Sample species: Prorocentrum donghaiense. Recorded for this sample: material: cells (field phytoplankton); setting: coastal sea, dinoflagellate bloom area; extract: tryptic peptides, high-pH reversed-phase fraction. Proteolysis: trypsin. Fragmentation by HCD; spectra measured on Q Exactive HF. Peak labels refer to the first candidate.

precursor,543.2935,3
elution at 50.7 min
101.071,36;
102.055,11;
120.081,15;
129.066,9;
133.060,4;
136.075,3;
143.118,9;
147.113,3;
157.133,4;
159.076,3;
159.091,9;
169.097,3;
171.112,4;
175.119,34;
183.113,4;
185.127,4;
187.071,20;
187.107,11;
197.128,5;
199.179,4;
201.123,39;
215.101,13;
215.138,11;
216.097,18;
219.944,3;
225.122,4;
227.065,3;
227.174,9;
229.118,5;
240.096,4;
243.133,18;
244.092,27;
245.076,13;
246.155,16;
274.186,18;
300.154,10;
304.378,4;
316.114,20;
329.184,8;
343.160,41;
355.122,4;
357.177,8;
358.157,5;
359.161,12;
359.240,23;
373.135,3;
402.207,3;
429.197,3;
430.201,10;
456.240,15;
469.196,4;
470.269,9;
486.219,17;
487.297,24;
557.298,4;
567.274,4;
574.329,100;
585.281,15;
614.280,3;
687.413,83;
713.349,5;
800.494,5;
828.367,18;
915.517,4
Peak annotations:
175.119	y1+ +R
246.155	y2+ +A
359.240	y3+ +I
487.297	y4+ +Q
574.329	y5+ +S
687.413	y6+ +L
800.494	y7+ +I
915.517	y8+ +D
215.101	b2+ +VD
343.160	b3+ +Q
456.240	b4+ +L
585.281	b5+ +E
713.349	b6+ +Q
828.367	b7+ +D
470.269	y4-NH3+
557.298	y5-NH3+
567.274	b5-H2O+
187.107	a2+
157.133	int(IA-CO)
183.113	int(LS-H2O)
185.127	int(IA)
199.179	int(IL-CO)
201.123	int(LS)
215.138	int(LE-CO)
216.097	int(SQ)
225.122	int(LE-H2O)
227.174	int(IL)
229.118	int(DI)
243.133	int(LE)
244.092	int(DQ)
355.122	int(EQD-H2O)
357.177	int(DQL)
373.135	int(EQD)
486.219	int(DQLE)
101.071	immonium Q
102.055	immonium E
Peptide call: VDQLEQDILSQIAR (confidence 99%)
PTMs: none
Theoretical neutral mass: 1626.8577 Da
Explained intensity: 76%
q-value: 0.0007
Neutral mass: 1626.859 Da
Stretches of unproven order: V1-D2